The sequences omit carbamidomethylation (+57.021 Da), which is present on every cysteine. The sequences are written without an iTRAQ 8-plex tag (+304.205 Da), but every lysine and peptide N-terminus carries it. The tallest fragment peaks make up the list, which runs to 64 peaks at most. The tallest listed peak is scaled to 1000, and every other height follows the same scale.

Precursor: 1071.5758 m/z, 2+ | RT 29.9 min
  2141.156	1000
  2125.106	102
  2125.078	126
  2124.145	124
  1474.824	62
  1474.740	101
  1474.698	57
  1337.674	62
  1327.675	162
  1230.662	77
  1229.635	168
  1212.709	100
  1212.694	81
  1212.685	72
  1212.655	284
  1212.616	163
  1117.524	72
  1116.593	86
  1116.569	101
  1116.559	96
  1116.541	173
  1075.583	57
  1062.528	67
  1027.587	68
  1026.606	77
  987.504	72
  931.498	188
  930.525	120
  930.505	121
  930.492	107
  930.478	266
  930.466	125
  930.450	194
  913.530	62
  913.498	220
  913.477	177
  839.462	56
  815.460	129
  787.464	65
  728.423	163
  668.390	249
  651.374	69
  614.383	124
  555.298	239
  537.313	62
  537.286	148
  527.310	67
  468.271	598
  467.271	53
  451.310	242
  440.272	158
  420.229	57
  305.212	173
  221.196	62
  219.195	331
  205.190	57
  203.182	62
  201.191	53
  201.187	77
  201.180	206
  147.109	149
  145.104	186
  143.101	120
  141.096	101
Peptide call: YSIFDGEIGQNYK
Chance of being right: 99%
Chemical formula: C84[13C]14H148N22[15N]2O29
Error: +5.4 ppm
Explained intensity: 38%
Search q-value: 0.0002
Source protein: Bet v I/Major latex protein domain-containing protein (Ahy_B07g088131, A0A444YDU9)
Position in protein: 85-97
Species: Arachis hypogaea
Stretches of unproven order: G9-Q10
Fragment annotation:
305.21  whole tag
440.27  a1
451.31  y1
468.27  b1
527.31  a2
555.30  b2
614.38  y2
668.39  b3
728.42  y3
787.46  a4
815.46  b4
839.46  y4-NH3
913.50  y5
930.49  b5
987.50  b6
1026.61  y6
1116.56  b7
1212.66  y8
1229.64  b8
1327.68  y9
1474.74  y10

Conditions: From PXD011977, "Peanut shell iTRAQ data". Taxonomy: Arachis hypogaea. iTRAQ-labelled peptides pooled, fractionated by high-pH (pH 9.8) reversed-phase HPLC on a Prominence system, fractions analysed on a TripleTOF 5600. Recorded for this sample: run type: fraction series; material: shell; extract: high-pH reversed-phase peptide fraction; itraq channels: mixed treatment conditions. Proteolysis was carried out with trypsin. Instrument for these spectra: TripleTOF 5600.